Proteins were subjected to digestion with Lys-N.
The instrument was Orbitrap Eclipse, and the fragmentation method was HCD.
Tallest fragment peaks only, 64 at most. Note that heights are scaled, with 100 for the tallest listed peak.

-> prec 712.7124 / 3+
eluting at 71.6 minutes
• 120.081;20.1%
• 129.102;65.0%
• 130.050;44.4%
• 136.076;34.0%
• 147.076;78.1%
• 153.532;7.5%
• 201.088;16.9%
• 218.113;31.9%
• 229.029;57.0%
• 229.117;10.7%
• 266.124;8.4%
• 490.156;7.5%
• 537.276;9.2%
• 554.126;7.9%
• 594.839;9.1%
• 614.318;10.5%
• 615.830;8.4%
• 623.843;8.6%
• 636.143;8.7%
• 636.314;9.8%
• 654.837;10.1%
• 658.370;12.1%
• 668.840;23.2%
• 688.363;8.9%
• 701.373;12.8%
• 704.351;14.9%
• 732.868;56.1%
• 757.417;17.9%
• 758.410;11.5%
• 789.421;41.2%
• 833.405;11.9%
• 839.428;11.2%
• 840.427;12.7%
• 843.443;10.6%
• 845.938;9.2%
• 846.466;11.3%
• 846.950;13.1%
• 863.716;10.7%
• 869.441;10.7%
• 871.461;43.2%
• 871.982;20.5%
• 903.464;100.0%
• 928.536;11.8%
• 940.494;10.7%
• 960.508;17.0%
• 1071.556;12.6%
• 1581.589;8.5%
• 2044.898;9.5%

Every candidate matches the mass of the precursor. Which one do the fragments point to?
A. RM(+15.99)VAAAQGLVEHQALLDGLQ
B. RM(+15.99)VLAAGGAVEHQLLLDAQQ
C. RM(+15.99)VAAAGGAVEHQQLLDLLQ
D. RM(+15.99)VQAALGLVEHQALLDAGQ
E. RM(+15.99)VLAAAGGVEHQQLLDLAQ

Pick E, RM(+15.99)VLAAAGGVEHQQLLDLAQ. b and y ions matched to peaks: 3 for A, 5 for B, 1 for C, 2 for D and 10 for E.

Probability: 99%
What each peak is:
m/z 130.050: y1-NH3
m/z 147.076: y1
m/z 201.088: y2-NH3
m/z 218.113: y2
m/z 229.117: int. VE
m/z 266.124: int. HQ
m/z 658.370: b6
m/z 668.840: b13++
m/z 704.351: y13++
m/z 732.868: b14++
m/z 789.421: b15++
m/z 843.443: b9
m/z 903.464: b17++
m/z 1071.556: b11